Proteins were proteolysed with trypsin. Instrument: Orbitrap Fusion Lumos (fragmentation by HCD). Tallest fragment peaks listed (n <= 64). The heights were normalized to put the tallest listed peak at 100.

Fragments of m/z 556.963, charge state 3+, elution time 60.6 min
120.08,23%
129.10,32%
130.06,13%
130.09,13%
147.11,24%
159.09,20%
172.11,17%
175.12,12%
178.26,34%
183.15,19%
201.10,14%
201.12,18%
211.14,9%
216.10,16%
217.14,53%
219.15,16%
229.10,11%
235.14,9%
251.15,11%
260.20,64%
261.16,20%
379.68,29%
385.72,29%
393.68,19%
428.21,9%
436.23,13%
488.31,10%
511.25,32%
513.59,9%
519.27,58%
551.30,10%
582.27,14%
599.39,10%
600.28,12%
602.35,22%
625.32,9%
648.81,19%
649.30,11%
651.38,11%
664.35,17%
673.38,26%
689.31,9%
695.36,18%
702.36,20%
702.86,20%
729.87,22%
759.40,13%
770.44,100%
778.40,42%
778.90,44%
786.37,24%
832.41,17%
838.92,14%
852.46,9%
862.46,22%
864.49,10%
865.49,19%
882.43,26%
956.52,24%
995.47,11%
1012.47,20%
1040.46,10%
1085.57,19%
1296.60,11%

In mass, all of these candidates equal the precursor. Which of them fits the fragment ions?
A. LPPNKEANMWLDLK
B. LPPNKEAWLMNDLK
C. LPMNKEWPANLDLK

The answer is C, LPMNKEWPANLDLK. The number of matched b and y ions is 6 for A, 5 for B and 13 for C.

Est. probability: 0.99
Fragment assignments: 129.10 y1-H2O, 130.09 y1-NH3, 147.11 y1, 159.09 imm. W, 183.15 a2, 211.14 b2, 260.20 y2, 385.72 y7^2, 488.31 y4, 511.25 int PANLD, 519.27 y13^3, 600.28 int PMNKE, 602.35 y5, 664.35 y11^2, 673.38 y6, 695.36 b6-H2O, 729.87 y12^2, 770.44 y7, 778.40 y13^2, 778.90 y13^2 iso1, 786.37 int PMNKEW, 956.52 y8, 1085.57 y9